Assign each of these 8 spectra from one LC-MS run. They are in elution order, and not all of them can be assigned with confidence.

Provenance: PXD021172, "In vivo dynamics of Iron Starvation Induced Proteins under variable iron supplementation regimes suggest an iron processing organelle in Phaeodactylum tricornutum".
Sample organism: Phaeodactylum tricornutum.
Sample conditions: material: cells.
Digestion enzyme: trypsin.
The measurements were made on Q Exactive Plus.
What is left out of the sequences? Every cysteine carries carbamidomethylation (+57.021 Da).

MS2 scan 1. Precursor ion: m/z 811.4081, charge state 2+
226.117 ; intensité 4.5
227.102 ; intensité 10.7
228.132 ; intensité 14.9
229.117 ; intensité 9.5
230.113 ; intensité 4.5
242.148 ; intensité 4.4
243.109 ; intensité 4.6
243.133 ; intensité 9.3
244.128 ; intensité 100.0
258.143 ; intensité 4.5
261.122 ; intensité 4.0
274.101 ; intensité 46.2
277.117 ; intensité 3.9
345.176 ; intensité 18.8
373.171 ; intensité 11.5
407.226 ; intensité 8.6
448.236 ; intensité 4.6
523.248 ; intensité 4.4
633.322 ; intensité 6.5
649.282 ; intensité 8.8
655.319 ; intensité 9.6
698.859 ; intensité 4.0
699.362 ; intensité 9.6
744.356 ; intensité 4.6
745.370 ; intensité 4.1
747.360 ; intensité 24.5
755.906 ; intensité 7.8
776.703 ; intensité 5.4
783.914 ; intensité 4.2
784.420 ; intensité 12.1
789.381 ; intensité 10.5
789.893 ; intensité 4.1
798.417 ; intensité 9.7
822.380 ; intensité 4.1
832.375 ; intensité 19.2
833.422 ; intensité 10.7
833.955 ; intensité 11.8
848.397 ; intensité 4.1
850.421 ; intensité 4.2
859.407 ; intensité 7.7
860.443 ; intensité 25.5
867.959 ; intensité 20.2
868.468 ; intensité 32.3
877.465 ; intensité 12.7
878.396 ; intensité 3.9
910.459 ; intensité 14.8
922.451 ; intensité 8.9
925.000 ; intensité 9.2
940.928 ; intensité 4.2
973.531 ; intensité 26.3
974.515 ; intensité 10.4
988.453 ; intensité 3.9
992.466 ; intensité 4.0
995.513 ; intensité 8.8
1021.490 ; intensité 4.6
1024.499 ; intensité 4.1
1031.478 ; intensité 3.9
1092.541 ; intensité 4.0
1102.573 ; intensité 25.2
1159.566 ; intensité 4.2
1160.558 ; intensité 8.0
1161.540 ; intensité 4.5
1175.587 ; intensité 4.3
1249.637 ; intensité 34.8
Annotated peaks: y4 (448.24), y6 +NA (633.32), y7 +N (747.36), y8 +L (860.44), y9 +L (973.53), y10 +E (1102.57), y11 +F (1249.64), b3 +TGD (274.10), b4 +V (373.17), b6 +FE (649.28), b7-H2O (744.36), a4 (345.18)
Ranking: {"TGDVFELLNNAEATK": 0.99}
Error: +1.3 ppm
Intensity explained: 32%
From protein: Apyrase (PHATRDRAFT_14301, B7G4G2)

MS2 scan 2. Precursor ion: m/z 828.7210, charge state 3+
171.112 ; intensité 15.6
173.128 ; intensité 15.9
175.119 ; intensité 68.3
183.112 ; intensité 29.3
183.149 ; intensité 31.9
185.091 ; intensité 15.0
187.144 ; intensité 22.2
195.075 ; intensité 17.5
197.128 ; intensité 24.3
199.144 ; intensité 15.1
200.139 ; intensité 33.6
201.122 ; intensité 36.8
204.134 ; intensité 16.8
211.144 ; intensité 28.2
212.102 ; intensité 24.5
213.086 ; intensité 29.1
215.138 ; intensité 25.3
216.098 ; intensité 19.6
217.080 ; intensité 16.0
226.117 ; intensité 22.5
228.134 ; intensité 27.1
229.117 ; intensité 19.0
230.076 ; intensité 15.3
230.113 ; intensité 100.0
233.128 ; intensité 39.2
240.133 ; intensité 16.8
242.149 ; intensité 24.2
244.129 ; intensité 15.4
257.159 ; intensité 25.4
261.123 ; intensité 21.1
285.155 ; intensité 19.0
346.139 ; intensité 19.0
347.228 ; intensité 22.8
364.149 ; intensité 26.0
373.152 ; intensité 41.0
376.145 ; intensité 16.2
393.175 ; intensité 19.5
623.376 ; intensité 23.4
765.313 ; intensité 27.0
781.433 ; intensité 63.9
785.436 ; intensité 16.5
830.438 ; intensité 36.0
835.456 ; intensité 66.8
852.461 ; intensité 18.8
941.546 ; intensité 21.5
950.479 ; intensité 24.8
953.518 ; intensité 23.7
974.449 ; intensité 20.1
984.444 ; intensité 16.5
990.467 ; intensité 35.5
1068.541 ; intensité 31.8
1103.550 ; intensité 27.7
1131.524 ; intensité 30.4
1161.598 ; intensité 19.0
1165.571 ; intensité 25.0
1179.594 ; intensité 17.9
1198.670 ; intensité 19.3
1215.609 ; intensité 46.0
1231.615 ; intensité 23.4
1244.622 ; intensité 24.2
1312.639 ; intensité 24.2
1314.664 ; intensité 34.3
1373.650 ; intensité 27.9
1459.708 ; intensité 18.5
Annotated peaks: y3 +TVK (347.23), y5 +YI (623.38), y7 +PD (835.46), y8 +D (950.48), y10 +SQ (1165.57), y11 +F (1312.64), y12 +F (1459.71), b2 +TQ (230.11), b3 +Y (393.18), b2-H2O (212.10), b2-NH3 (213.09), b3-NH3 (376.15), internal-PGA (226.12), internal-PGAM(ox) (373.15)
Ranking: {"TQYPGAM(ox)PYFFSQDPDYITVK": 0.99}
Error: +2.3 ppm
Intensity explained: 26%
From protein: Uncharacterized protein (PTTT1_LOCUS47237, A0A8J9TLQ0)
Looks chimeric with: QVQQLDFDVVVFDTAPTGHTLR (3+), giving y1 (175.12), b2 (228.13), y7 (781.43), y8 (852.46), y9 (953.52), b8 (974.45), y10 (1068.54), y11 (1215.61)

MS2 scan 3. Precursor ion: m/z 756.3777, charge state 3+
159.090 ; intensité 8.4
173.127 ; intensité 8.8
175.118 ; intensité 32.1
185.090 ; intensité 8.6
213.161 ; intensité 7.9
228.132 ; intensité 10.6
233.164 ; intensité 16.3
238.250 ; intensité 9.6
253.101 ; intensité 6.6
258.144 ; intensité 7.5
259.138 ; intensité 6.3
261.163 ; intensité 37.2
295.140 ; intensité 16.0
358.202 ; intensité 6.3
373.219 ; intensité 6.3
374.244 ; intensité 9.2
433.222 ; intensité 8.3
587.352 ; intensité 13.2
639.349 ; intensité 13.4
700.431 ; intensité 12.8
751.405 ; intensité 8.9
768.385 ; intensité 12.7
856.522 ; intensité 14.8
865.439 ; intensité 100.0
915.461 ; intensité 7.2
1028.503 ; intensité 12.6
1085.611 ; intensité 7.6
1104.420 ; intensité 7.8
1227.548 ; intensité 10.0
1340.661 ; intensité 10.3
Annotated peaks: y1 +R (175.12), y5 (639.35), y6 +E (768.39), y7 +P (865.44), y7 2+ (433.22), y8 +Y (1028.50), y11 +PSQ (1340.66), b2 +FL (261.16), b3 +L (374.24), y2-NH3 (259.14), a2 (233.16), internal-PS (185.09)
Ranking: {"FLLFFMQPSQYPETVYTR": 0.90}
Error: -0.9 ppm
Intensity explained: 61%
From protein: Solute carrier protein 4 family (ptSLC4-1, L8B0B5)

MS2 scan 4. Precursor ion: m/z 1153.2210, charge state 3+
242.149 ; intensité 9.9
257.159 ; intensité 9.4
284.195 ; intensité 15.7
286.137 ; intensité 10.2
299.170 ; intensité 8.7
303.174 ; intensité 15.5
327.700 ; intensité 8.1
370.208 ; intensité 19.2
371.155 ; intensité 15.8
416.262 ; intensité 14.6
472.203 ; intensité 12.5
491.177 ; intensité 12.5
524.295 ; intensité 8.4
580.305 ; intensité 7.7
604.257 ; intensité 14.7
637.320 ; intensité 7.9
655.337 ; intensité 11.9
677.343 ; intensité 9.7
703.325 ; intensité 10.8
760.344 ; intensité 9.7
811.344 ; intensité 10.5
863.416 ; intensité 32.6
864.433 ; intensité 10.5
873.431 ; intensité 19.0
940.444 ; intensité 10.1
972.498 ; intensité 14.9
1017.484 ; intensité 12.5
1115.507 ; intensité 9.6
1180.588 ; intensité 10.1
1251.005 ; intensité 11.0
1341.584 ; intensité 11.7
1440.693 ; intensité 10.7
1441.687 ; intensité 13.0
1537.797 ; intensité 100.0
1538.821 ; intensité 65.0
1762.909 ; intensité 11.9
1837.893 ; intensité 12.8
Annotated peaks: y3 +GAR (303.17), y4 +L (416.26), y6 +NM(ox) (677.34), y7 +W (863.42), y11 (1341.58), b3 +ILG (284.20), b8 (873.43)
Ranking: {"ILGVPDDYLVGIVPASDTGAYEM(ox)AMWNM(ox)LGAR": 0.35, "ILGVPDDYLVGIVPASDTGAYEMAM(ox)WNM(ox)LGAR": 0.25}
The doubt is over which residue is modified.

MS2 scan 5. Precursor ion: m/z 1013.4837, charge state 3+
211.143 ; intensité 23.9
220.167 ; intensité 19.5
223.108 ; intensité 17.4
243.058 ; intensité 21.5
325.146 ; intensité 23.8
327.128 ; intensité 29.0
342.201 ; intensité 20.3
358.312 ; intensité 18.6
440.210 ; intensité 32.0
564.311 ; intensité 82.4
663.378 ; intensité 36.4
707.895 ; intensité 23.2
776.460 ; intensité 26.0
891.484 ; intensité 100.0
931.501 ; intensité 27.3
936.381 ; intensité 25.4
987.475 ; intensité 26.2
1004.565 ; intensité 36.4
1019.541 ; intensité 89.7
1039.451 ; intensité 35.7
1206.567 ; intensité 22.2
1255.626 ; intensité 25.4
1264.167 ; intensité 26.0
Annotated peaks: y4 (564.31), y5 +V (663.38), y6 +L (776.46), y7 +D (891.48), y8 +L (1004.57), b10 (1039.45), internal-LDL (342.20)
Ranking: {"GDPPAGQETWTATEGGFTCALDLVEFIR": 0.60}

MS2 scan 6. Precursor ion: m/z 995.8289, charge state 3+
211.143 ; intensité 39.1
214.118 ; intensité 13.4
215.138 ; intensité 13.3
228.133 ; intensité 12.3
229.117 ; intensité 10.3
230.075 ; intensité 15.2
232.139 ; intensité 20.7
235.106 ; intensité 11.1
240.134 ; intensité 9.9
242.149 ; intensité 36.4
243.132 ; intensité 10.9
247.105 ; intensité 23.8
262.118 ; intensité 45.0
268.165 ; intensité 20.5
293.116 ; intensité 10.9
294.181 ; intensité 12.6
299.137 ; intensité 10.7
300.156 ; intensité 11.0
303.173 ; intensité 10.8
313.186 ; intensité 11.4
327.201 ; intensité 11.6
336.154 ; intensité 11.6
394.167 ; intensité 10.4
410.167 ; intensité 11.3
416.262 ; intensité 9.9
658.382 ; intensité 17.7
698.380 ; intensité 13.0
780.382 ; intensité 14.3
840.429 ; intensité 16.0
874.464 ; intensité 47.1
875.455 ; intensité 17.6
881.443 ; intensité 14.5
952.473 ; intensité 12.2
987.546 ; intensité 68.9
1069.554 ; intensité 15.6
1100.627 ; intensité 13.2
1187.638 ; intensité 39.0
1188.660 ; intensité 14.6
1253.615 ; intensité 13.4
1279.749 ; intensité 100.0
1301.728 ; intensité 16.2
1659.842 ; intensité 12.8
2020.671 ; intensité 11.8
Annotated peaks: y2 +GR (232.14), y3 +A (303.17), y4 +I (416.26), y6 +LE (658.38), y8 +DT (874.46), y9 +L (987.55), y10 +L (1100.63), b2 +EY (293.12), internal-IAG (242.15)
Ranking: {"EYYTSNENNTSAPTLLSLLDTLEIAGR": 0.90}
Error: +1.1 ppm
Intensity explained: 27%
From protein: Tr-type G domain-containing protein (PTTT1_LOCUS52612, A0A8J9TNN1)

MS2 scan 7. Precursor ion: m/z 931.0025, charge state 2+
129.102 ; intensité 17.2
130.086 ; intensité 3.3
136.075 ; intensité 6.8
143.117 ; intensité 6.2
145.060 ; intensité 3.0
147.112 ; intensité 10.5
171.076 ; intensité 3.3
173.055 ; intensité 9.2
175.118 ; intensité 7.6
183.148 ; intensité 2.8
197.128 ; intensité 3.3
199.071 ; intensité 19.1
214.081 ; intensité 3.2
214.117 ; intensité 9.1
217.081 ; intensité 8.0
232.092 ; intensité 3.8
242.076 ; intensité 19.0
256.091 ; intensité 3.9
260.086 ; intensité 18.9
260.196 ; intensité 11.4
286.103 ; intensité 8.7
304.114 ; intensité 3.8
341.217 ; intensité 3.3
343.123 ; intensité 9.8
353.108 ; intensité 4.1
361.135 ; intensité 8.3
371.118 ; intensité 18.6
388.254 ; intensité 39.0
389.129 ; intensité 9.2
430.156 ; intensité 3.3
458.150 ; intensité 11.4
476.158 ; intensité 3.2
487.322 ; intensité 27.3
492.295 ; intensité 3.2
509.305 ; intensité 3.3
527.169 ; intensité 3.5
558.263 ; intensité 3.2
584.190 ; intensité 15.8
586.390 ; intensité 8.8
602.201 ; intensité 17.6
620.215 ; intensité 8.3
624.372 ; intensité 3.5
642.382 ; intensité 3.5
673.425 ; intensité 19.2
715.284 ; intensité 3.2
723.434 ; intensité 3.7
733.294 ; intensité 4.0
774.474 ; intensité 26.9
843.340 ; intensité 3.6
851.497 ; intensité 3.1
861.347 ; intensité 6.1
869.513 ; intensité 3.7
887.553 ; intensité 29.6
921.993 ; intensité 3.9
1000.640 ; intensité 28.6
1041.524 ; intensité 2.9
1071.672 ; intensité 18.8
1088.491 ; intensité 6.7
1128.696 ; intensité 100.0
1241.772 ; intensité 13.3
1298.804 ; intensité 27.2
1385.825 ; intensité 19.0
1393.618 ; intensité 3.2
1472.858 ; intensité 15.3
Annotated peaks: y1 +K (147.11), y2 +L (260.20), y4 +GA (388.25), y5 +V (487.32), y6 +V (586.39), y7 +S (673.43), y8 +T (774.47), y9 +L (887.55), y10 +L (1000.64), y11 +A (1071.67), y12 +G (1128.70), y13 +I (1241.77), y14 +G (1298.80), y15 +S (1385.83), y16 +S (1472.86), b2 +DG (173.06), b3 +S (260.09), b4 +E (389.13), b5 +S (476.16), b7 +SG (620.22), b8 +I (733.29), b10 +GA (861.35), y1-H2O (129.10), y1-NH3 (130.09), b3-H2O (242.08), b4-H2O (371.12), b5-H2O (458.15), b7-H2O (602.20), b8-H2O (715.28), b10-H2O (843.34), a2 (145.06), a3 (232.09), a4 (361.14), precursor-H2O 2+ (921.99), internal-SE-H2O (199.07), internal-SE (217.08), internal-SES-H2O (286.10), internal-SES (304.11), internal-VGAL (341.22)
Ranking: {"DGSESSGIGALLTSVVGALK": 0.99}
Error: +3.5 ppm
Intensity explained: 83%
From protein: Uncharacterized protein (PHATRDRAFT_44430, B7FU28)

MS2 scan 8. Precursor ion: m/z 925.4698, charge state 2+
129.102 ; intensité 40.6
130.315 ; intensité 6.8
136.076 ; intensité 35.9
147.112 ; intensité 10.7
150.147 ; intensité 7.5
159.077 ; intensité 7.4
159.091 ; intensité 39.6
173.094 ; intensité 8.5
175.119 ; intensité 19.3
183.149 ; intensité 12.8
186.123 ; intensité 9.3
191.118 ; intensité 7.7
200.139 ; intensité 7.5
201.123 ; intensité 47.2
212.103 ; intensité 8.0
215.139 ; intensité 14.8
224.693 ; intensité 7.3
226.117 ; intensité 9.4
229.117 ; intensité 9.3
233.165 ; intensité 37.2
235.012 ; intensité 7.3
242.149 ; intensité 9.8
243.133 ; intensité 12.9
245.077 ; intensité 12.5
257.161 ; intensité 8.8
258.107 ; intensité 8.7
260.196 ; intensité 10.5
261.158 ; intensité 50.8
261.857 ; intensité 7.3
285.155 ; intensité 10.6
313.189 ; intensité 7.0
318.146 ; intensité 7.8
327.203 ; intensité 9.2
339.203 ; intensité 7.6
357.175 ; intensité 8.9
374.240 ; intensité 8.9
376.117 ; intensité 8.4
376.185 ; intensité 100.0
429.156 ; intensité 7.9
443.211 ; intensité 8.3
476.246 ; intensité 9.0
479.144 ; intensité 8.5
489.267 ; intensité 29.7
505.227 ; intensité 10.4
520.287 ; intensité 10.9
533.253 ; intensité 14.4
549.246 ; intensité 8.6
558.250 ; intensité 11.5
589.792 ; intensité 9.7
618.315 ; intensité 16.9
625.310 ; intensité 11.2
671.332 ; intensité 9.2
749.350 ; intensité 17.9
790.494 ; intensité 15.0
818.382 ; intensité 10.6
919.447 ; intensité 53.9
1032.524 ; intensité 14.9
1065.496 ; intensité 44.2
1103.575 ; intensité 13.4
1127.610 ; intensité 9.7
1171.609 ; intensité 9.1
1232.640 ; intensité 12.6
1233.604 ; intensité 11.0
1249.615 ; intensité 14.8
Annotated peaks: y1 +K (147.11), y3 +LN (374.24), y6 +MED (749.35), y8 +GL (919.45), y9 +I (1032.52), y10 +A (1103.58), b2 +IF (261.16), b3 +D (376.19), b4 +I (489.27), b5 +E (618.32), b7 +EA (818.38), b11 (1232.64), y1-H2O (129.10), a2 (233.17), internal-AIG (242.15), internal-MED (376.12), internal-IEEA (443.21), internal-FDIE (505.23)
Ranking: {"IFDIEEAIGLMEDLNK": 0.95}
Error: +3.9 ppm
Intensity explained: 44%
From protein: Glutathione S-transferase (PTTT1_LOCUS40471, A0A8J9XAF6)